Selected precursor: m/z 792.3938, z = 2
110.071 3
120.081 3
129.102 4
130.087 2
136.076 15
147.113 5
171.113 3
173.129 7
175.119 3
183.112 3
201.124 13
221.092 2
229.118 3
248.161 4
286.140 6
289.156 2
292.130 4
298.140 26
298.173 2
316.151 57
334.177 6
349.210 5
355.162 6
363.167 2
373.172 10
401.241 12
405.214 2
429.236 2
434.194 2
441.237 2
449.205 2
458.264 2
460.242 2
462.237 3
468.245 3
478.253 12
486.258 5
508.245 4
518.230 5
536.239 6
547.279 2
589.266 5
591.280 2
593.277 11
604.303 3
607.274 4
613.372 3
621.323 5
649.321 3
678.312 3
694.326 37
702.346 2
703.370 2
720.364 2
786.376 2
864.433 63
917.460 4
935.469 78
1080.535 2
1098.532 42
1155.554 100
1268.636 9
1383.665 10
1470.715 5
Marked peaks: y11 = 1155.554, y9 = 935.469, y8 = 864.433, b3 = 316.151, y10 = 1098.532, y6 = 694.326, b3-18 = 298.140, imm Y = 136.076, b2 = 201.124, y4 = 478.253, a4 = 401.241, y5 = 593.277, SDLG internal = 373.172, y13 = 1383.665, y12 = 1268.636, a2 = 173.129, LGY internal = 334.177, DLG internal = 286.140, y3 = 349.210, a6 = 621.323, b5 = 486.258, y1 = 147.113, y1-18 = 129.102, y2 = 248.161, y9-18 = 917.460, GYA internal = 292.130, b6 = 649.321, b2-18 = 183.112, DL internal = 229.118, LG internal = 171.113, LGYA internal = 405.214, GY internal = 221.092, GYAA internal = 363.167, b4 = 429.236, DLGY internal = 449.205, b7-18 = 702.346, a5 = 458.264, b7 = 720.364, y4-18 = 460.242, y1-17 = 130.087
Call: LSDLGYAAVTDETTK (prob. 99%)
Mods: none; Chemical formula: C68H110N16O27; Precursor error: +0.3 ppm; Bonds covered: 12 of 14; Protein: Threonine synthase (thrC, A0A7H8UA91); Observed mass: 1582.773 Da; Residues the ladder does not order: L1-S2, A8-V9

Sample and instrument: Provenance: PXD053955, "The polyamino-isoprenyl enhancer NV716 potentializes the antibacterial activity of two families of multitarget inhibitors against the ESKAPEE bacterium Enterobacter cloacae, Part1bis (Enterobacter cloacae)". Taxonomy: Enterobacter cloacae. Sample details: strain: ATCC 23355; material: cell lysate; extract: streptavidin enrichment of click-labelled proteins. Digestion: trypsin. Run on Q Exactive Plus. Fragments with a clear isotope pattern were recalculated as singly charged ions.